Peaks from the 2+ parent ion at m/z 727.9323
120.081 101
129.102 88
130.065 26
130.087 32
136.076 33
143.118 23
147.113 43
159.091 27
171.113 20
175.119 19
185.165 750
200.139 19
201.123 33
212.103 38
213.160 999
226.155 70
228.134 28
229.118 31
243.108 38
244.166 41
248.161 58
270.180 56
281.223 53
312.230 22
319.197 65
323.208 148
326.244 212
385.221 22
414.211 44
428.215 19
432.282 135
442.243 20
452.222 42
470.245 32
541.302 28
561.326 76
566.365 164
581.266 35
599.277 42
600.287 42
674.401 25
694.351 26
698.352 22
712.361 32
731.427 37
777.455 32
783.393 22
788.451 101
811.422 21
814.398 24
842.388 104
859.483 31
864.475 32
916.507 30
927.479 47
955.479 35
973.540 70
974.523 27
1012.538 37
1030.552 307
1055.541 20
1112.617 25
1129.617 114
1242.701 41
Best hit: IVIVGGGAGGLELATK (0.99)
Chemical formula: C65H115N17O20 | Calculated mass: 1453.8504 Da | Mass error: -0.3 ppm | Matched intensity: 68% | Bond coverage: 14 of 15 | From protein: NADH dehydrogenase (ndh, B4EVE9) | Position in protein: 6-21 | Protein's organism: Proteus mirabilis | Neutral mass: 1453.850 Da
What each peak is:
120.081 101 ?
129.102 88 y1-H2O
130.065 26 ?
130.087 32 y1-NH3
136.076 33 ?
143.118 23 GL-CO internal
147.113 43 y1
159.091 27 ?
171.113 20 GL internal
175.119 19 ?
185.165 750 a2
200.139 19 ?
201.123 33 ?
212.103 38 ?
213.160 999 b2
226.155 70 ?
228.134 28 GGL internal
229.118 31 ?
243.108 38 GGGA internal
244.166 41 ?
248.161 58 y2
270.180 56 IVG internal
281.223 53 ?
312.230 22 VIV internal
319.197 65 y3
323.208 148 ?
326.244 212 b3
385.221 22 ?
414.211 44 ?
428.215 19 ?
432.282 135 y4
442.243 20 ?
452.222 42 ?
470.245 32 ?
541.302 28 ?
561.326 76 y5
566.365 164 ?
581.266 35 ?
599.277 42 ?
600.287 42 ?
674.401 25 y6
694.351 26 ?
698.352 22 ?
712.361 32 ?
731.427 37 y7
777.455 32 ?
783.393 22 ?
788.451 101 y8
811.422 21 ?
814.398 24 ?
842.388 104 ?
859.483 31 y9
864.475 32 ?
916.507 30 y10
927.479 47 ?
955.479 35 ?
973.540 70 y11
974.523 27 ?
1012.538 37 y12-H2O
1030.552 307 y12
1055.541 20 ?
1112.617 25 ?
1129.617 114 y13
1242.701 41 y14

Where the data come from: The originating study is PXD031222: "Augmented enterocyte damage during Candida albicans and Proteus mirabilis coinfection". The study covers Candida albicans and Proteus mirabilis HI4320. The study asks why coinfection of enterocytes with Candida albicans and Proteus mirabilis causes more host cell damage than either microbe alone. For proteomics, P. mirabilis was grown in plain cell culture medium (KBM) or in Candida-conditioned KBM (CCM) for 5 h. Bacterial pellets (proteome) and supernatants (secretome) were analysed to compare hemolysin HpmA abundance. Sample conditions: strain: HI4320; medium: KBM cell culture medium; treatment: none (unconditioned medium); time: 5 h. The sample was digested using trypsin. Instrument | Q Exactive HF.